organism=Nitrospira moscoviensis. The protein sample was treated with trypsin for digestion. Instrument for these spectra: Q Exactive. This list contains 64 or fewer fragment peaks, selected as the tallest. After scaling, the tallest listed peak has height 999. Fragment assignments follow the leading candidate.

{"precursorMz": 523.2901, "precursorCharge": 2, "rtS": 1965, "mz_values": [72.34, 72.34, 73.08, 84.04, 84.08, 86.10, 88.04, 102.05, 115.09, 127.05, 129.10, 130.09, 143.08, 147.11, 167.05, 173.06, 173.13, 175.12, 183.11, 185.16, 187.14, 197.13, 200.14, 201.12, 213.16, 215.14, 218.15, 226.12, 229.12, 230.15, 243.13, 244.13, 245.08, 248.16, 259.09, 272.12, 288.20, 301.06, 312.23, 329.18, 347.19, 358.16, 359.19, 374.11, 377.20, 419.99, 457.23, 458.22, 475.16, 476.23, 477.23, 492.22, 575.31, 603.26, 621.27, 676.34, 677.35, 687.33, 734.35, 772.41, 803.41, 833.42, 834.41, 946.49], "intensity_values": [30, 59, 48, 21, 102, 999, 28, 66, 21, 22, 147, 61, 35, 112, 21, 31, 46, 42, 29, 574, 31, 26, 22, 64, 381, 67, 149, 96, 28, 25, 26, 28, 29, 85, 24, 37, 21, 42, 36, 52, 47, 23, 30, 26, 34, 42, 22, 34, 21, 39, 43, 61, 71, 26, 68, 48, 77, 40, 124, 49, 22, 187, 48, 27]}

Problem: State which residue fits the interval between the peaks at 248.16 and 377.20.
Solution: The spacing comes out at 129.04. That corresponds to glutamate (E), residue mass 129.04.

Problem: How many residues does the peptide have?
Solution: Residue count: 9.

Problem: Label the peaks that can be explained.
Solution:
immonium E-H2O 84.04
immonium K-NH3 84.08
immonium L/I 86.10
immonium D 88.04
immonium E 102.05
y1-H2O 129.10
y1-NH3 130.09
y1 147.11
a2 185.16
b2 213.16
internal IE-CO 215.14
y2-H2O 230.15
internal IE 243.13
internal ED 245.08
y2 248.16
b3 312.23
internal IED 358.16
y3-H2O 359.19
internal EDE 374.11
y3 377.20
y4 492.22
y5-H2O 603.26
y5 621.27
y6 734.35
y7 833.42

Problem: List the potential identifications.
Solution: VLVIEDETK
Posterior probability: 99%
Other contenders: n/a

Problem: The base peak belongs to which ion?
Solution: Ion: immonium L/I. m/z: 86.10. Corresponds to the immonium ion of leucine or isoleucine.

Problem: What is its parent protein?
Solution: DNA-binding response regulator in two-component regulatory system with CusS (cusR, A0A0K2G6T7), residues 3 to 11.

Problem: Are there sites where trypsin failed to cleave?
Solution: It has none.

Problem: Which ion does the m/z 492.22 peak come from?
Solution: The m/z 492.22 peak is y4, meaning the last 4 residues (DETK), charge 1+.